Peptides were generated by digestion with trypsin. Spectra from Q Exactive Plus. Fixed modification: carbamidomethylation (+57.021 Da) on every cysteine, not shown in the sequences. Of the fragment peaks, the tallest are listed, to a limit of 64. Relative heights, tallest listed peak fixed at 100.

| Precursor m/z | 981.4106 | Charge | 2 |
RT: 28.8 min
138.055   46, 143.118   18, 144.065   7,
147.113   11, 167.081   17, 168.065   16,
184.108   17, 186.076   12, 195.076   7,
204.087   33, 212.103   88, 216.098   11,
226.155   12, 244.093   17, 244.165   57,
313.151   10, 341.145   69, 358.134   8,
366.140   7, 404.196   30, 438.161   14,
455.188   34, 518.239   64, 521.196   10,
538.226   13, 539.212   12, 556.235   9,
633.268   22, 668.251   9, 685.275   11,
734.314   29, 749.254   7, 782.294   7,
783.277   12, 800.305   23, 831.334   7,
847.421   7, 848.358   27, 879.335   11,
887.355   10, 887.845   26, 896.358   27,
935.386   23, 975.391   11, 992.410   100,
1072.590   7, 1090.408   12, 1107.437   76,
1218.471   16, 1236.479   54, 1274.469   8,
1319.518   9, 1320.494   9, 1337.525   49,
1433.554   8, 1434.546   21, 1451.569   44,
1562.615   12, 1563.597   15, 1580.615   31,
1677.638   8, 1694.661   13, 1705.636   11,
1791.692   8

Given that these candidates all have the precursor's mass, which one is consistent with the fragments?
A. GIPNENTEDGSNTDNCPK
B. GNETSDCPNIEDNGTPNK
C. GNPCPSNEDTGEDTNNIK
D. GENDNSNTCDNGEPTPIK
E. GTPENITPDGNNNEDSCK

Final answer: A, GIPNENTEDGSNTDNCPK.

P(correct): 0.99
Fragment ions:
147.11: y1
244.17: y2
404.20: y3
518.24: y4
633.27: y5
734.31: y6
848.36: y7
935.39: y8
992.41: y9
1107.44: y10
1236.48: y11
1337.53: y12
1451.57: y13
1580.62: y14
1694.66: y15
1791.69: y16
896.36: y16(2+)
226.16: y2-H2O
831.33: y7-NH3
975.39: y9-NH3
1090.41: y10-NH3
1218.47: y11-H2O
1319.52: y12-H2O
1320.49: y12-NH3
1433.55: y13-H2O
1434.55: y13-NH3
1562.62: y14-H2O
1563.60: y14-NH3
782.29: y14-NH3(2+)
1677.64: y15-NH3
887.36: y16-H2O(2+)
887.85: y16-NH3(2+)
143.12: a2
184.11: internal PN-CO
212.10: internal PN
216.10: internal NT
244.09: internal NE
341.15: internal PNE
358.13: internal NEN
455.19: internal PNEN
556.24: internal PNENT
685.28: internal PNENTE